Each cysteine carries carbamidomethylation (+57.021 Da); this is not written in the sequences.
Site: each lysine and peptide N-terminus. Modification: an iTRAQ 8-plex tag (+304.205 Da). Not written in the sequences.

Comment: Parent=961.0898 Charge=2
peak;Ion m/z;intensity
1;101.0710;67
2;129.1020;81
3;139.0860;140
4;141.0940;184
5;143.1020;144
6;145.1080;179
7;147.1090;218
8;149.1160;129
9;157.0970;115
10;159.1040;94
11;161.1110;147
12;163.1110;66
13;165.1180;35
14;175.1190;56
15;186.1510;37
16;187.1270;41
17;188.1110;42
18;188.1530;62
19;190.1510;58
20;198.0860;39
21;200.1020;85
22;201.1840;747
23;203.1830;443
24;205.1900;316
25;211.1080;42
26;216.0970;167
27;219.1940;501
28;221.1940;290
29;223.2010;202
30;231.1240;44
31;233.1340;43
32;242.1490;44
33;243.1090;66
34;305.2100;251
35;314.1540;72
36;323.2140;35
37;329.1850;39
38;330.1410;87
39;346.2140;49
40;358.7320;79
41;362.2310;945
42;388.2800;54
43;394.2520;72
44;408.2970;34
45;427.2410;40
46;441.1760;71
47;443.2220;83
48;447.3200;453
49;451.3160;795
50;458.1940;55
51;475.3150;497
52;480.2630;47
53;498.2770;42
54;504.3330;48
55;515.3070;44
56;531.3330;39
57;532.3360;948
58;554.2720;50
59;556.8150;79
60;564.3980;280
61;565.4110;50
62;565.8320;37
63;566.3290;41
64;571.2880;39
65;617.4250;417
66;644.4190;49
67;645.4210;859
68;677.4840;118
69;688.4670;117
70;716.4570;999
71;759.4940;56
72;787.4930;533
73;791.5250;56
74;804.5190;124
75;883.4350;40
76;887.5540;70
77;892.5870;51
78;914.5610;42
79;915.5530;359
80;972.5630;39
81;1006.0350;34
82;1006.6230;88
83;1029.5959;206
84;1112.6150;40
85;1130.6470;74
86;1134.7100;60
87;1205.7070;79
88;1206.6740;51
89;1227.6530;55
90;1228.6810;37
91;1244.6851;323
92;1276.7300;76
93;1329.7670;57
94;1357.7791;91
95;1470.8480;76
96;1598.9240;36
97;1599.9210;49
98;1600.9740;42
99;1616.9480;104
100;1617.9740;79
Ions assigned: 451.3160 -> y1 | 564.3980 -> y2 | 677.4840 -> y3 | 791.5250 -> y4 | 1006.6230 -> y6 | 1205.7070 -> y8 | 362.2310 -> b1 | 475.3150 -> b2 | 532.3360 -> b3 | 645.4210 -> b4 | 716.4570 -> b5 | 787.4930 -> b6 | 915.5530 -> b7 | 1029.5959 -> b8 | 1130.6470 -> b9 | 1244.6851 -> b10 | 1357.7791 -> b11 | 1470.8480 -> b12 | 1227.6530 -> b10-17 | 447.3200 -> a2 | 617.4250 -> a4 | 688.4670 -> a5 | 759.4940 -> a6 | 887.5540 -> a7 | 1329.7670 -> a11 | 198.0860 -> internal NT-18 | 200.1020 -> internal AQ | 216.0970 -> internal NT | 242.1490 -> internal GLA | 243.1090 -> internal QN | 330.1410 -> internal NTN | 443.2220 -> internal NTNL | 458.1940 -> internal QNTN | 101.0710 -> Q immonium | 305.2100 -> intact tag
Top candidate: GLGLAAQNTNLLK, very strong
Calculated mass: 1920.1618 Da
Share of listed intensity explained: 59%
Bonds covered: 12 of 12
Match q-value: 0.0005

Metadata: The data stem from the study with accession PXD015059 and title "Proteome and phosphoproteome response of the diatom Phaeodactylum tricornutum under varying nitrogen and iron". The sample was sourced from Phaeodactylum tricornutum. Trypsin digestion, iTRAQ 8-plex labelling, fractionation, IMAC phosphopeptide enrichment for phospho runs, LC-MS/MS on LTQ Orbitrap Velos or Velos Pro. Conditions of this sample: material: cells. Digestion protease: trypsin. Tandem mass spectra were obtained on LTQ Orbitrap Velos.